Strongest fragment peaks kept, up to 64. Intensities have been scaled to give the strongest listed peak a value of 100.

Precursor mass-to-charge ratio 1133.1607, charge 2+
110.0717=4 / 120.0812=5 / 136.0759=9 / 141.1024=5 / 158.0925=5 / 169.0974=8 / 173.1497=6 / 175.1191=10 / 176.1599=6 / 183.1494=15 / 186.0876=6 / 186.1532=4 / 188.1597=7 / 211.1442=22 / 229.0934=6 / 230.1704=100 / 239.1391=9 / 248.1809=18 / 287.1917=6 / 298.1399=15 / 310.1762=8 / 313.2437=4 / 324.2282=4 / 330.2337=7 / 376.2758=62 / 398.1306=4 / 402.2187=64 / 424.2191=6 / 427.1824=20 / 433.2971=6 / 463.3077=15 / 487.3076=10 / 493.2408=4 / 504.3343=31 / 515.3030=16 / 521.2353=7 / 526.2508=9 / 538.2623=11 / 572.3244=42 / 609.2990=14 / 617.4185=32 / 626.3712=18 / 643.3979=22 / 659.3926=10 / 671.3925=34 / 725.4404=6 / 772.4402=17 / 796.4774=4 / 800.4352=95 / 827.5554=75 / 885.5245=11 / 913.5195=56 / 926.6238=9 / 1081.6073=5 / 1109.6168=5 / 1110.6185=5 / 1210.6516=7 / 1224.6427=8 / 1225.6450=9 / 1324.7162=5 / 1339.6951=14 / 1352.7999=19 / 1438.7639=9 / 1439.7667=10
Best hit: (tmt)-GDLGVELPAEEVPILQK(tmt) (firm)
Formula: C97[13C]8H175N21[15N]2O31 | Theoretical neutral mass: 2264.3033 Da | Error: +1.5 ppm | Intensity explained: 77% | Bonds covered: 14 of 16 | Source protein: Pyruvate kinase (Synpcc7942_0098, Q31S39) | Location: 250-266 | Neutral mass: 2264.307 Da
Peak annotations: 141.1024 (internal PA-CO), 169.0974 (internal PA), 183.1494 (internal LP-CO), 211.1442 (internal LP), 230.1704 (intact tag), 287.1917 (b1+), 298.1399 (internal PAE), 324.2282 (internal PIL), 376.2758 (y1+), 402.2187 (b2+), 427.1824 (internal PAEE), 487.3076 (a3+), 504.3343 (y2+), 515.3030 (b3+), 526.2508 (internal PAEEV), 572.3244 (b4+), 617.4185 (y3+), 643.3979 (a5+), 671.3925 (b5+), 772.4402 (a6+), 800.4352 (b6+), 827.5554 (y5+), 885.5245 (a7+), 913.5195 (b7+), 926.6238 (y6+), 1081.6073 (b9+), 1210.6516 (b10+), 1339.6951 (b11+), 1352.7999 (y10+), 1438.7639 (b12+), 1439.7667 (b12+ 13C)

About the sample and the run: The biological material was derived from Synechococcus elongatus PCC 7942 = FACHB-805. Sample details: strain: PCC 7942. The enzyme used for digestion was trypsin. Instrument used: Q Exactive HF.